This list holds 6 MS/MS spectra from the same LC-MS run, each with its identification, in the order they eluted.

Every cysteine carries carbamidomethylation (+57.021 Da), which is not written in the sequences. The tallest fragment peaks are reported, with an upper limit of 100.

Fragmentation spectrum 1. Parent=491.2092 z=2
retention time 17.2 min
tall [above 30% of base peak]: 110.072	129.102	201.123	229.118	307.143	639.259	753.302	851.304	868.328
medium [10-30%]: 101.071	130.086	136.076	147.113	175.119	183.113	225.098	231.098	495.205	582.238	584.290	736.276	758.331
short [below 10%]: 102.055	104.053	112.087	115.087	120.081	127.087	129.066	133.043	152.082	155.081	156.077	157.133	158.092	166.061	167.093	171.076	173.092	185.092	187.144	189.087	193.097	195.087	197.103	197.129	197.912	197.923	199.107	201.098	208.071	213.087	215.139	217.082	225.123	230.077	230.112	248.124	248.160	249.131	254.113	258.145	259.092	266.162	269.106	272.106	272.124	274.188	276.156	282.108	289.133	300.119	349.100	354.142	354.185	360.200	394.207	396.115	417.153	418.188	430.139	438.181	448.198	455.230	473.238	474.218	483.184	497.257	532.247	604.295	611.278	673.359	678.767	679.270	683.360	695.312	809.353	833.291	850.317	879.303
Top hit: IDNGSGMCK, 0.99
Molecular formula: C37H64N12O15S2
Theoretical neutral mass: 980.4056 Da
Explained intensity: 50%
Cleavages seen: 8 of 8
Neutral mass: 980.404 Da
Assignments:
147.113 y1
307.143 y2
438.181 y3
495.205 y4
582.238 y5
639.259 y6
753.302 y7
868.328 y8
229.118 b2
129.102 y1-H2O
130.086 y1-NH3
289.133 y2-H2O
736.276 y7-NH3
850.317 y8-H2O
851.304 y8-NH3
201.123 a2
230.077 internal DN
349.100 internal GMC
104.053 immonium M
133.043 immonium C(cam)

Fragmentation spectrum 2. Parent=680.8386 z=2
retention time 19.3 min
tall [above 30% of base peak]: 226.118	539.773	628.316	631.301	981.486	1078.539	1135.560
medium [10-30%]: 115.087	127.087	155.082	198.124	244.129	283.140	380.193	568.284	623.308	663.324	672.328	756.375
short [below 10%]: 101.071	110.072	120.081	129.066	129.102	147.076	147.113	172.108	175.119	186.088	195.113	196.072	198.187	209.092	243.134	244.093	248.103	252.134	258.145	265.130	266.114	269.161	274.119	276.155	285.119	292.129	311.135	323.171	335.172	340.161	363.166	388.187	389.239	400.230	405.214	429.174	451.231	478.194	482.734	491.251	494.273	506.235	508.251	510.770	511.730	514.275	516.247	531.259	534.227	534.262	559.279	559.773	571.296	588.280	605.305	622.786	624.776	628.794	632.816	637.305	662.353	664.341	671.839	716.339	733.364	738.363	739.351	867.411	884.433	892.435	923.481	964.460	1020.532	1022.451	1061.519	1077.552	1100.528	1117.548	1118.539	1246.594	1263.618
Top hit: PQGPPQQGGNRPQ, 0.99
Molecular formula: C56H89N21O19
Theoretical neutral mass: 1359.6644 Da
Explained intensity: 74%
Cleavages seen: 12 of 12
From protein: Basic salivary proline-rich protein 1 (PRB1, P04280)
Neutral mass: 1359.663 Da
Assignments:
147.076 y1
244.129 y2
400.230 y3
514.275 y4
571.296 y5
628.316 y6
756.375 y7
884.433 y8
981.486 y9
491.251 y9++
1078.539 y10
539.773 y10++
1135.560 y11
568.284 y11++
1263.618 y12
226.118 b2
283.140 b3
380.193 b4
605.305 b6
733.364 b7
1117.548 b11
559.279 b11++
129.066 y1-H2O
739.351 y7-NH3
867.411 y8-NH3
964.460 y9-NH3
482.734 y9-NH3++
1061.519 y10-NH3
531.259 y10-NH3++
1118.539 y11-NH3
559.773 y11-NH3++
1246.594 y12-NH3
209.092 b2-NH3
265.130 b3-H2O
266.114 b3-NH3
363.166 b4-NH3
588.280 b6-NH3
716.339 b7-NH3
1100.528 b11-NH3
198.124 a2
671.839 parent-H2O++
672.328 parent-NH3++
127.087 internal GP-CO
155.082 internal GP
186.088 internal QG
195.113 internal PP
252.134 internal GPP
323.171 internal PPQ
451.231 internal PPQQ
508.251 internal PPQQG
101.071 immonium Q

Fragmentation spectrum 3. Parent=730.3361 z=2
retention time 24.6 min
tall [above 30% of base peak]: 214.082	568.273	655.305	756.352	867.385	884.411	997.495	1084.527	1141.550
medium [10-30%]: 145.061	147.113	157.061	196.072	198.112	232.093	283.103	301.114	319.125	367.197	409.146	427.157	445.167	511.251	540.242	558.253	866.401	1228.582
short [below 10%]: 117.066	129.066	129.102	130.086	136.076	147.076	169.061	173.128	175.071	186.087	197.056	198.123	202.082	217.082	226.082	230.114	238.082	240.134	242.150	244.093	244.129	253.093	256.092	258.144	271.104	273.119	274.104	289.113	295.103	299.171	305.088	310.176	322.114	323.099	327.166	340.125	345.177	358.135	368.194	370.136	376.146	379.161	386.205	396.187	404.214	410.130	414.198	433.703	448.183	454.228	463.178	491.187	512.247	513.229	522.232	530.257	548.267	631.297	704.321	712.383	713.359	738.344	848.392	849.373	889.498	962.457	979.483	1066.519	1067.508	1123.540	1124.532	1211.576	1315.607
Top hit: GSSSGSIQTSGGSGYK, 0.99
Molecular formula: C58H94N18O26
Theoretical neutral mass: 1458.6587 Da
Explained intensity: 75%
Cleavages seen: 14 of 15
From protein: Keratin, type II cytoskeletal 2 oral (KRT76, Q01546)
Neutral mass: 1458.658 Da
Assignments:
147.113 y1
310.176 y2
367.197 y3
454.228 y4
511.251 y5
568.273 y6
655.305 y7
756.352 y8
884.411 y9
997.495 y10
1084.527 y11
1141.550 y12
1228.582 y13
1315.607 y14
145.061 b2
232.093 b3
319.125 b4
376.146 b5
463.178 b6
704.321 b8
129.102 y1-H2O
130.086 y1-NH3
738.344 y8-H2O
866.401 y9-H2O
867.385 y9-NH3
433.703 y9-H2O++
979.483 y10-H2O
1066.519 y11-H2O
1067.508 y11-NH3
1123.540 y12-H2O
1124.532 y12-NH3
214.082 b3-H2O
301.114 b4-H2O
358.135 b5-H2O
445.167 b6-H2O
558.253 b7-H2O
117.066 a2
147.076 internal SS-CO
157.061 internal SS-H2O
175.071 internal SS
202.082 internal SGG
230.114 internal QT
240.134 internal GSI-H2O
242.150 internal IQ
258.144 internal GSI
289.113 internal SGGS
345.177 internal SGSI
386.205 internal GSIQ
136.076 immonium Y

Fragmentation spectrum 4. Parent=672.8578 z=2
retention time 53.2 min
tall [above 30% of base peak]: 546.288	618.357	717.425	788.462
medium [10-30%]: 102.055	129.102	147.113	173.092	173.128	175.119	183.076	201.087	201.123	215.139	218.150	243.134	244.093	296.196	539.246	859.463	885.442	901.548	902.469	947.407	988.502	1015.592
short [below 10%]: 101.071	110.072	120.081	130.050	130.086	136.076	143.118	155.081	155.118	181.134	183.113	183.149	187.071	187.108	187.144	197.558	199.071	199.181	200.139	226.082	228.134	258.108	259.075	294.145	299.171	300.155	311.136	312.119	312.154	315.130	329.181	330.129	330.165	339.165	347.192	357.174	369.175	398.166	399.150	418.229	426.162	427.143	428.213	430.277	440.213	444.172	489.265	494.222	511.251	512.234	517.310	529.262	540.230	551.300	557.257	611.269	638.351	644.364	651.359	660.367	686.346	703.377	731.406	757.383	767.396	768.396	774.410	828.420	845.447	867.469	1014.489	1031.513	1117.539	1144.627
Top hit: EAENIAVTSGVVR, 0.99
Molecular formula: C56H97N17O21
Theoretical neutral mass: 1343.7045 Da
Explained intensity: 42%
Cleavages seen: 9 of 12
From protein: Gamma-synuclein (SNCG, O76070)
Neutral mass: 1343.701 Da
Assignments:
175.119 y1
430.277 y4
517.310 y5
618.357 y6
717.425 y7
788.462 y8
901.548 y9
1015.592 y10
1144.627 y11
201.087 b2
330.129 b3
444.172 b4
557.257 b5
183.076 b2-H2O
312.119 b3-H2O
426.162 b4-H2O
427.143 b4-NH3
539.246 b5-H2O
540.230 b5-NH3
611.269 b6-NH3
102.055 a1
173.092 a2
529.262 a5
299.171 internal NIA
315.130 internal AEN
339.165 internal ENI-H2O
357.174 internal ENI
428.213 internal AENI

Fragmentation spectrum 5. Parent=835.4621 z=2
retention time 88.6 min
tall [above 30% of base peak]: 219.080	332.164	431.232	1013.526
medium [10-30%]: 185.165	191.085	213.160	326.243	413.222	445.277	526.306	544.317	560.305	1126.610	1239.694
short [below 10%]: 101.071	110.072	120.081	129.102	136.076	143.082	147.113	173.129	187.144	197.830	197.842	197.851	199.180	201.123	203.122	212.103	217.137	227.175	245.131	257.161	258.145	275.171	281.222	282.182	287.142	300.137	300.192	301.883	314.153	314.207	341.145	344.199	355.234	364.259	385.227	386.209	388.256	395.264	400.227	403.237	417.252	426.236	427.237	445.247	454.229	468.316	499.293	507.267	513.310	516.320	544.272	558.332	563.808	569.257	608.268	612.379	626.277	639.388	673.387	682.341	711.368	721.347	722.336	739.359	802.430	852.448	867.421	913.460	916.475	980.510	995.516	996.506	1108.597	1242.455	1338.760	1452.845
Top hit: SMIVLLPNEIDGLQK, 0.99
Molecular formula: C74H128N18O23S
Theoretical neutral mass: 1668.9120 Da
Explained intensity: 82%
Cleavages seen: 13 of 14
Neutral mass: 1668.910 Da
Assignments:
147.113 y1
275.171 y2
388.256 y3
445.277 y4
560.305 y5
673.387 y6
802.430 y7
916.475 y8
1013.526 y9
507.267 y9++
1126.610 y10
563.808 y10++
1239.694 y11
1338.760 y12
219.080 b2
332.164 b3
431.232 b4
544.317 b5
129.102 y1-H2O
257.161 y2-H2O
258.145 y2-NH3
995.516 y9-H2O
996.506 y9-NH3
1108.597 y10-H2O
314.153 b3-H2O
413.222 b4-H2O
526.306 b5-H2O
639.388 b6-H2O
980.510 b9-NH3
191.085 a2
403.237 a4
516.320 a5
185.165 internal IV-CO
199.180 internal LL-CO
212.103 internal PN
213.160 internal IV
217.137 internal MI-CO
227.175 internal LL
245.131 internal MI
326.243 internal IVL
341.145 internal PNE
344.199 internal MIV
454.229 internal LPNE
569.257 internal PNEID
626.277 internal PNEIDG
101.071 immonium Q

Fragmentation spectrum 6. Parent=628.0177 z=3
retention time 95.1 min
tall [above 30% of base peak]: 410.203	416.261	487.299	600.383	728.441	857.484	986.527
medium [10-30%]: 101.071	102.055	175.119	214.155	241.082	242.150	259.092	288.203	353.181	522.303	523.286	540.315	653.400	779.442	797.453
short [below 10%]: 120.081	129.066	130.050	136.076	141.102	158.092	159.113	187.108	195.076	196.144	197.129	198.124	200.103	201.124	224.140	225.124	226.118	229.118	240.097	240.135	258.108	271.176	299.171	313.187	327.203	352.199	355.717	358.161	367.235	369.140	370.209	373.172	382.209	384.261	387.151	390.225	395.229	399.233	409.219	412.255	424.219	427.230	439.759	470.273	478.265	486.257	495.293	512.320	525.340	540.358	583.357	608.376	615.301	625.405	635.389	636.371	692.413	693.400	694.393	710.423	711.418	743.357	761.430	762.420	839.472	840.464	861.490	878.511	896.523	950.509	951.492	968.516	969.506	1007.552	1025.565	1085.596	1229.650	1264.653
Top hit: QIQGLIGSVEEQLAQLR, 0.99
Molecular formula: C81H140N24O27
Theoretical neutral mass: 1881.0320 Da
Explained intensity: 87%
Cleavages seen: 15 of 16
Neutral mass: 1881.031 Da
Assignments:
175.119 y1
288.203 y2
416.261 y3
487.299 y4
600.383 y5
728.441 y6
857.484 y7
986.527 y8
1085.596 y9
1229.650 y11
242.150 b2
370.209 b3
427.230 b4
540.315 b5
653.400 b6
710.423 b7
797.453 b8
896.523 b9
1025.565 b10
158.092 y1-NH3
271.176 y2-NH3
399.233 y3-NH3
470.273 y4-NH3
583.357 y5-NH3
711.418 y6-NH3
839.472 y7-H2O
840.464 y7-NH3
968.516 y8-H2O
969.506 y8-NH3
224.140 b2-H2O
225.124 b2-NH3
352.199 b3-H2O
353.181 b3-NH3
409.219 b4-H2O
410.203 b4-NH3
522.303 b5-H2O
523.286 b5-NH3
635.389 b6-H2O
636.371 b6-NH3
692.413 b7-H2O
779.442 b8-H2O
878.511 b9-H2O
1007.552 b10-H2O
1264.653 b12-H2O
101.071 a1
214.155 a2
512.320 a5
625.405 a6
159.113 internal SV-CO
187.108 internal SV
200.103 internal AQ
201.124 internal VE-CO
229.118 internal VE
240.097 internal EQ-H2O
241.082 internal EE-H2O
258.108 internal EQ
259.092 internal EE
299.171 internal IQG
313.187 internal QLA
358.161 internal VEE
369.140 internal EEQ-H2O
373.172 internal GSVE
387.151 internal EEQ
412.255 internal IQGL
102.055 immonium E

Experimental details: Species of origin: Homo sapiens. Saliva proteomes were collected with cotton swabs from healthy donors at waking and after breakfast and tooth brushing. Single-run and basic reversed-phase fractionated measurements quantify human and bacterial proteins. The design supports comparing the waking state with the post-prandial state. Sample conditions: material: saliva; clinical group: healthy; fraction: 5. For these spectra the fragmentation method was HCD.